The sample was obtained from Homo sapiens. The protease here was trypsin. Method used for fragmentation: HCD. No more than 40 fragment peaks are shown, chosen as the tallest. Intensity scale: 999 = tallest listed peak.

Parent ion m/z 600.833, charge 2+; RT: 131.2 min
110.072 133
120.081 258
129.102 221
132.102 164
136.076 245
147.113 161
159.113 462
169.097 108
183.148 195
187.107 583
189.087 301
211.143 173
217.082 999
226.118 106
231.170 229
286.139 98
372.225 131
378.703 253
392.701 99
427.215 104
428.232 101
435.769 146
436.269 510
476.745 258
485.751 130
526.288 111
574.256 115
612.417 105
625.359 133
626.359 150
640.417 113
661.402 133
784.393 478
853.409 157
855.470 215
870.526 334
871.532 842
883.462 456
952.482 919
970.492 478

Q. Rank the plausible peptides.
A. NSDRTPLVSVL (99%)

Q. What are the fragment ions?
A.
mz,ion
132.10,y(1)
231.17,y(2)
392.70,b(7)++
476.75,b(9)-H2O++
485.75,b(9)++
574.26,b(5)
784.39,b(7)
855.47,a(8)
883.46,b(8)
952.48,b(9)-H2O
970.49,b(9)

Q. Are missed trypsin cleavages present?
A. Yes, 1; the enzyme did not cut after R4.

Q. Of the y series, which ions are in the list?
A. y1 and y2.

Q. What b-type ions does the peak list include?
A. b5, b7, b8 and b9.

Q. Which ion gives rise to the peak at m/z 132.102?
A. The peak at m/z 132.102 belongs to y(1), i.e. the last residue (L), charge 1+.